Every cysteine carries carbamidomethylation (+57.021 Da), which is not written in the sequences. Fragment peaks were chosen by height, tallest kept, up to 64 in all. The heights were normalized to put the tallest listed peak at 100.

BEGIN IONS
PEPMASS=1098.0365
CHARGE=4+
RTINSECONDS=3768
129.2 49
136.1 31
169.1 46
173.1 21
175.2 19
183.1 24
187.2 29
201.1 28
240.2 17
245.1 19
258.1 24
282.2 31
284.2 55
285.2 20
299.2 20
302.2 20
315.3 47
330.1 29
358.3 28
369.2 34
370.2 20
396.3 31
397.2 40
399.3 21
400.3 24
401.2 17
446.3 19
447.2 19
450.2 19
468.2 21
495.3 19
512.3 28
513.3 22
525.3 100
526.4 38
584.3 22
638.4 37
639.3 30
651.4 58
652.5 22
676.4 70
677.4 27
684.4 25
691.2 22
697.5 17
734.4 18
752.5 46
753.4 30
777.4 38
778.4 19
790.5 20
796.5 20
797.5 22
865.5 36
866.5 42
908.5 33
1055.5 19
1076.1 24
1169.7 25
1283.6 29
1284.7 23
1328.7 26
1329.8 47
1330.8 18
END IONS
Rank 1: EATIDVNALAAKQPVTEQEIASYYEQNKNNFMTPEQFR as its M+1 isotope
Estimated confidence: moderate, 80%
Other candidates: something else [very weak, 20%]
Precursor neutral mass: 4388.117 Da (M+1 peak)
Peaks accounted for: 136.1 immonium Y | 173.1 a2 | 175.2 y1 | 183.1 b2-H2O | 201.1 b2 | 284.2 b3-H2O | 302.2 b3 | 397.2 b4-H2O | 450.2 y3 | 512.3 b5-H2O | 676.4 y5 | 677.4 y5 isotope | 777.4 y6 | 778.4 y6 isotope | 796.5 b8-H2O | 797.5 b8-NH3 | 908.5 y7 | 1055.5 y8 | 1169.7 y9 | 1283.6 y10 | 1284.7 y10 isotope

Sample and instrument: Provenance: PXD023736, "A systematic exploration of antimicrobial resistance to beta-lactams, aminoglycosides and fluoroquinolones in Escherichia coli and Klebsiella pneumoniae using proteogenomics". Species: Escherichia coli. The digest was prepared with trypsin. Setup: Orbitrap Fusion Lumos, HCD. The fragment scans are low resolution (about ±0.5 m/z).